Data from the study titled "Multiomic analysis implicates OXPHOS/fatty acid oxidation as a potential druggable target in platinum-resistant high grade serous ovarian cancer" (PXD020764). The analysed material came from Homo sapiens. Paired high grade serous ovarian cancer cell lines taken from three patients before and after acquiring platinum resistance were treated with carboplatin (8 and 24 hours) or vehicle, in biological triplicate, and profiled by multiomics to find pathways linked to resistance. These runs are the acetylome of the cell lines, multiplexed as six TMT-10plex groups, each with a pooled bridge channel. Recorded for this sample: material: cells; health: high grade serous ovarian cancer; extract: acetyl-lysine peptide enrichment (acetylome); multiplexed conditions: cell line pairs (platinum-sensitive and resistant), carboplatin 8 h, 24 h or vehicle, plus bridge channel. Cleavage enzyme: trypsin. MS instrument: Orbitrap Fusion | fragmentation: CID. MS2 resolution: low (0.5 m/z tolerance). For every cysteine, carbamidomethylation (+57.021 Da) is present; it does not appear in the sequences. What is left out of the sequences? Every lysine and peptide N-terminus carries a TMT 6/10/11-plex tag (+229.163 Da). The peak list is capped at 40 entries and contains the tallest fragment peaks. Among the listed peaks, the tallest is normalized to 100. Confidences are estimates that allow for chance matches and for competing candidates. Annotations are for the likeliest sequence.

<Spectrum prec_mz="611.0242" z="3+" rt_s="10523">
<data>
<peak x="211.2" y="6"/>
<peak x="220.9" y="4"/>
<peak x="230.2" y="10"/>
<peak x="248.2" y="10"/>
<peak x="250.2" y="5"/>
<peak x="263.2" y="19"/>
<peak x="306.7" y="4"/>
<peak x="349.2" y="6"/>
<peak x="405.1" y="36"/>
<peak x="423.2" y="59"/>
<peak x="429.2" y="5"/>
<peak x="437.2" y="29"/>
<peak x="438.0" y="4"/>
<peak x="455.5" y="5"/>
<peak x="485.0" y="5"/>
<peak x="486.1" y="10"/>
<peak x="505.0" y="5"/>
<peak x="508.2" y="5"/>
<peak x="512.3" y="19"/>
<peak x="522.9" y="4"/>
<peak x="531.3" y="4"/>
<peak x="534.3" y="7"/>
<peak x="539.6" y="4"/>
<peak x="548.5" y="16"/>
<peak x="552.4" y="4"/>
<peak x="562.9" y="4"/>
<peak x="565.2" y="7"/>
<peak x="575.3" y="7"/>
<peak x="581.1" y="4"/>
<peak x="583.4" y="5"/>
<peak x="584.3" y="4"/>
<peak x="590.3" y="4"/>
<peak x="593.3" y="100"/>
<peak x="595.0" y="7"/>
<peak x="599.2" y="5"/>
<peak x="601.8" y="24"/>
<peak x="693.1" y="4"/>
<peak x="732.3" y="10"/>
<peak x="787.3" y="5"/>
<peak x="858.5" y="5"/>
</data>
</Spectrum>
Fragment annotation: y6+++ 263.2, y10+++ 405.1, b5++ 423.2, y4-H2O 512.3, b7++ 522.9, b4 732.3, y6 787.3, y7 858.5
First choice: ILYLIQAWAHAFR 0.90
Error: +0.0 ppm
Intensity explained: 33%
Backbone bonds with an ion: 5 of 12
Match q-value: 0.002
Protein match: Hepatocyte growth factor-regulated tyrosine kinase substrate (HGS, O14964)
Organism: Homo sapiens
Neutral mass: 1830.051 Da
Order taken from the database: I1-Y3, W8-R13